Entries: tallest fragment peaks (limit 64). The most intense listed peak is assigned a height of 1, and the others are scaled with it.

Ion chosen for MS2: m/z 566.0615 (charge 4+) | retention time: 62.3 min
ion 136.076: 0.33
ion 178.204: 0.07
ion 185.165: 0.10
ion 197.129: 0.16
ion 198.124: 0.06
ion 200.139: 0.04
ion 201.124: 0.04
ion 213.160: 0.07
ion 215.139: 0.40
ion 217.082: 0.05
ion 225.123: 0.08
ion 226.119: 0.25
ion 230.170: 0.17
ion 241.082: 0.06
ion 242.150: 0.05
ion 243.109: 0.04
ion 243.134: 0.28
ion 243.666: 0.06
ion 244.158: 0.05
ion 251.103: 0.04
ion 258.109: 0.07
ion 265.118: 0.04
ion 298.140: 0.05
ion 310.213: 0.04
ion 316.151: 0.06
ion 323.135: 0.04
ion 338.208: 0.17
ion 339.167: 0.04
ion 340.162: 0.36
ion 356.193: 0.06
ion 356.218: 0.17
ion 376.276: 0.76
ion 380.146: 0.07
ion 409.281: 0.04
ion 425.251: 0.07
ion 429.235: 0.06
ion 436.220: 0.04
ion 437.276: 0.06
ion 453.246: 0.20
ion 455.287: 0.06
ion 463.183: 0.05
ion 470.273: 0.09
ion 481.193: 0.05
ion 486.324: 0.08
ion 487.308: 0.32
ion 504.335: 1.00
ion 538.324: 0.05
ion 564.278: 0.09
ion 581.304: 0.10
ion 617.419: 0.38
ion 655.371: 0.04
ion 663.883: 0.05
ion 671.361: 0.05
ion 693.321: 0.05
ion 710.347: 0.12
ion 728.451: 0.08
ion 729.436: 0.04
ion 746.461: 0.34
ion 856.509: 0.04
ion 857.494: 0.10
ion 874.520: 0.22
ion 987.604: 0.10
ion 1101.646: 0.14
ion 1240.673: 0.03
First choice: EIIVTDYTPQNLQELQK(tmt)
Probability correct: 0.99
Next best: nothing close
Modifications: a TMT 6/10/11-plex tag on K17 | Formula: C98[13C]4H166N23[15N]O33 | Calculated mass: 2260.2154 Da | Precursor error: +0.7 ppm | Backbone bonds with an ion: 12 of 16 | From protein: Indolethylamine N-methyltransferase (Inmt, P40936) | Location: 81-97 | Organism: Mus musculus | Measured neutral mass: 2260.217 Da | Residues whose order the peaks leave open: E1-I2, T5-D6, Y7-T8, P9-Q10
Fragment assignments:
  504.335 y2
  376.276 y1
  215.139 a2
  617.419 y3
  340.162 PQN internal
  746.461 y4
  136.076 imm(Y)
  487.308 y2-17
  243.134 b2
  226.119 PQ internal
  874.520 y5
  453.246 PQNL internal
  356.218 b3
  338.208 b3-18
  230.170 cleaved tag
  1101.646 y7
  710.347 PQNLQE internal
  857.494 y5-17
  987.604 y6
  581.304 PQNLQ internal
  185.165 IV-28 internal
  486.324 y2-18
  728.451 y4-18
  225.123 b2-18
  380.146 TDY internal
  213.160 IV internal
  258.109 QE internal
  429.235 IVTD internal
  455.287 b4
  316.151 VTD internal
  198.124 PQ-28 internal
  356.193 QNL internal
  437.276 b4-18
  481.193 TDYT internal
  663.883 y9^2+
  244.158 y2-17^2+
  671.361 b6
  217.082 TD internal
  538.324 b5-18
  298.140 VTD-18 internal
  242.150 LQ internal
  201.124 VT internal
  265.118 YT internal
  856.509 y5-18
  243.109 QN internal
  729.436 y4-17
  655.371 y9-17^2+

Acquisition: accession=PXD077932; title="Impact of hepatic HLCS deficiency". The sample was prepared from Mus musculus. Conditions of this sample: run type: fraction series; material: liver; genotype: Hlcs floxed; time: 24 h fasted; tmt mix: eGFP-injected control and iCre-injected Hlcs liver knockout; fraction: 17. Enzymatic digestion was performed using trypsin. Fragmentation: HCD; instrument: Orbitrap Fusion Lumos.